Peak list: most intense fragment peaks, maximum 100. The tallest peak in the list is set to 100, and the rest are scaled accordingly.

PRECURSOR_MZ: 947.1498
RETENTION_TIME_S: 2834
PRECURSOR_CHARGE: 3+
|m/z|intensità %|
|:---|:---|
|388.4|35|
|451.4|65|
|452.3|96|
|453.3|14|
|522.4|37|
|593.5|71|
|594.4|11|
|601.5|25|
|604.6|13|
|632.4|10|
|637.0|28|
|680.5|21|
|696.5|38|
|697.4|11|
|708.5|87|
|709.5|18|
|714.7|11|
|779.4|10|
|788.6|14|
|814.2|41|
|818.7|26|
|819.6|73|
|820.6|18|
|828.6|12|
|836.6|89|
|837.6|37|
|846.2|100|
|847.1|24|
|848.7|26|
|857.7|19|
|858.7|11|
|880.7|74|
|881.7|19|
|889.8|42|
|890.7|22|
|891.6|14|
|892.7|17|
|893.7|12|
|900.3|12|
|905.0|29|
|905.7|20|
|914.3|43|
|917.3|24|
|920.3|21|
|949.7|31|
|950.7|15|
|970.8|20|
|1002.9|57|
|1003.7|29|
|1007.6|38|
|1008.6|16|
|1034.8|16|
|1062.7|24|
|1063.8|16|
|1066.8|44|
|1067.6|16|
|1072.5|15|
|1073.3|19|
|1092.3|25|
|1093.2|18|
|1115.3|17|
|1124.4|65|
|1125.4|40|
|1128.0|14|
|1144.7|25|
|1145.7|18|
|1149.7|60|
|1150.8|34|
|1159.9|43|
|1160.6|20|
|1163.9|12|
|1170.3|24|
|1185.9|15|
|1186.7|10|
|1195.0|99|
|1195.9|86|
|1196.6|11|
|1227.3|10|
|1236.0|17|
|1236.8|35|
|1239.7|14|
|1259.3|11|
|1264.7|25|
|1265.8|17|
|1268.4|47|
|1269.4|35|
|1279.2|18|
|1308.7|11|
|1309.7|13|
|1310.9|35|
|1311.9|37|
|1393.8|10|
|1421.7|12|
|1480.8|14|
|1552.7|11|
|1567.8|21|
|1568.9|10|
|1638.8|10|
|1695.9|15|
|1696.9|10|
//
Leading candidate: (itraq8)-M(ox)PFPVN(deam)HGASSEDSLLQDAAK(itraq8)
Est. probability: 45%
Alternatives: (itraq8)-MP(ox)FPVN(deam)HGASSEDSLLQDAAK(itraq8) (45%)
The fragments leave the site open.
Protein: Ubiquitin carboxyl-terminal hydrolase isozyme L1 (Uchl1, Q00981)
Residues: 179-199
Precursor neutral mass: 2838.428 Da
Labelled peaks under the best match: 451.4 is y1 +K(itraq8), 522.4 is y2 +A, 593.5 is y3 +A, 708.5 is y4 +D, 836.6 is y5 +Q, 949.7 is y6 +L, 1062.7 is y7 +L, 1149.7 is y8 +S, 1264.7 is y9 +D, 1393.8 is y10 +E, 1480.8 is y11 +S, 1567.8 is y12 +S, 1638.8 is y13 +A, 1695.9 is y14 +G, 848.7 is y14^2, 917.3 is y15^2 +H, 1072.5 is y18^2 +PVN(deam), 452.3 is b1 +(itraq8)-M(ox), 696.5 is b3 +PF, 892.7 is b5 +PV, 1007.6 is b6 +N(deam), 1144.7 is b7 +H, 601.5 is b8^2 +G, 637.0 is b9^2 +A, 680.5 is b10^2 +S, 788.6 is b12^2 +SE, 846.2 is b13^2 +D, 889.8 is b14^2 +S, 1002.9 is b16^2 +LL, 1066.8 is b17^2 +Q, 1124.4 is b18^2 +D, 1159.9 is b19^2 +A, 779.4 is b12-H2O^2, 1115.3 is b18-H2O^2, 1195.0 is y20^2 or b20^2, 453.3 is b1 13C, 594.4 is y3 13C, 709.5 is y4 13C, 837.6 is y5 13C, 893.7 is b5 13C, 950.7 is y6 13C, 1008.6 is b6 13C, 1063.8 is y7 13C, 1145.7 is b7 13C, 1150.8 is y8 13C, 1265.8 is y9 13C, 1568.9 is y12 13C, 1696.9 is y14 13C

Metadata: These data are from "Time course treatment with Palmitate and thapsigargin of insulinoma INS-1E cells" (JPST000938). Sample origin: Rattus rattus. Experimental condition: material: INS-1E insulinoma cells; strain: INS-1E. Digestion enzyme: trypsin. Run on LTQ Orbitrap Velos, fragmented with CID. MS2 resolution: low (0.5 m/z tolerance).